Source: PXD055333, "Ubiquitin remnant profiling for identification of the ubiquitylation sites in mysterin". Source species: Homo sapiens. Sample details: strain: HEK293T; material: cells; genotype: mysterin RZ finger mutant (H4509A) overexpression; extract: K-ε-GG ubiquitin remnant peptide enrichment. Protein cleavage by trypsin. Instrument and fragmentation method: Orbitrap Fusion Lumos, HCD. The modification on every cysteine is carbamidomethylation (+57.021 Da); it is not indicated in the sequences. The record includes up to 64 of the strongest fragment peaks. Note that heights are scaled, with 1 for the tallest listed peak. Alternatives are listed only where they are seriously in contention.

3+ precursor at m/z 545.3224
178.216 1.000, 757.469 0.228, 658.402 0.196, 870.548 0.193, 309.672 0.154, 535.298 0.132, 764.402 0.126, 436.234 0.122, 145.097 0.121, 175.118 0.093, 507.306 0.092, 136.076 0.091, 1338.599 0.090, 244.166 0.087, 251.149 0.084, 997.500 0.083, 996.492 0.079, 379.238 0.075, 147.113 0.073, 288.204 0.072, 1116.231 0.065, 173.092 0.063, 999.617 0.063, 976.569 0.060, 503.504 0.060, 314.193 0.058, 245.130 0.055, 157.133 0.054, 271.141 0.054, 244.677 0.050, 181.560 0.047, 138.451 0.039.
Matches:
  HLANVTQLVK(+114.04)QLR, 99%
Modified residues: a diglycine remnant of ubiquitin on K10
Formula: C71H124N24O20
Calculated mass: 1632.9424 Da
Precursor error: +1.8 ppm
Cleavages seen: 8 of 12
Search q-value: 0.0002
Source protein: Zinc finger protein RFP (TRIM27, P14373)
Position in protein: 70-82
Organism: Homo sapiens
Stretches of unproven order: H1-L2, A3-N4, T6-Q7, K10-Q11
Ion assignments:
* 757.47 = y5
* 658.40 = y4
* 870.55 = y6
* 309.67 = b6-H2O(2+)
* 535.30 = b5
* 764.40 = b7
* 436.23 = b4
* 175.12 = y1
* 507.31 = a5
* 251.15 = b2
* 379.24 = y5(2+)
* 288.20 = y2
* 976.57 = b9